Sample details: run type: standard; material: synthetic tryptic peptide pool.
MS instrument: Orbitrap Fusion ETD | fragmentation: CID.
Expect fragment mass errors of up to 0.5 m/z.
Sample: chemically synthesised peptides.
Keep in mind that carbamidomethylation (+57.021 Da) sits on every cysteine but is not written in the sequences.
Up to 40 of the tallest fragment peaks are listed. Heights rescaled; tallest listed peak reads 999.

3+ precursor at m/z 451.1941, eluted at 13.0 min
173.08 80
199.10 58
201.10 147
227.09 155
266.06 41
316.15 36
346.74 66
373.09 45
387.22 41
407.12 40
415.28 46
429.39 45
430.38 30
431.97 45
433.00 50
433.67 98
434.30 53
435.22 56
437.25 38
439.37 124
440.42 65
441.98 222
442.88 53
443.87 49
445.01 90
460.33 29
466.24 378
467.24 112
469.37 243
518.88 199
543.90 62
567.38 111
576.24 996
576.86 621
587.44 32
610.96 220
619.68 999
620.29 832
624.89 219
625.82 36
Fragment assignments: 266.06 -> y2+; 433.67 -> y8++; 469.37 -> y9++; 518.88 -> y10++; 576.24 -> y11++; 619.68 -> y12++; 201.10 -> b2+; 316.15 -> b3+; 415.28 -> b4+; 543.90 -> b11++; 587.44 -> b12++; 567.38 -> y11-H2O++; 610.96 -> y12-H2O++; 466.24 -> b10-H2O++; 173.08 -> a2+
Peptide call: ISDVAGPHGDHSC
Confidence: near certain
Molecular formula: C54H82N18O21S
Mass error: -1.3 ppm
Order not shown by the fragments: G6-H11